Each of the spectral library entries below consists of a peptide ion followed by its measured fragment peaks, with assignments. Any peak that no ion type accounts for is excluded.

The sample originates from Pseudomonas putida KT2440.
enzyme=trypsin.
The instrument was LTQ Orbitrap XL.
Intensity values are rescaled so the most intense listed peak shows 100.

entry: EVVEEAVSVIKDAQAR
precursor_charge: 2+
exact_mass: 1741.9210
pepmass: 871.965
mass_to_charge: [201.122, 229.117, 445.250, 657.310, 688.376, 757.909, 801.454, 862.962, 900.526, 987.555, 1086.620, 1157.660, 1415.752]
RelativeIntensity: [7, 53, 22, 25, 20, 22, 36, 15, 14, 100, 51, 17, 14]
assignment: ["a2", "b2", "y4", "b6", "y6", "y14^2", "y7", "prec-H2O^2", "y8", "y9", "y10", "y11", "y13"]
Probability correct: 0.99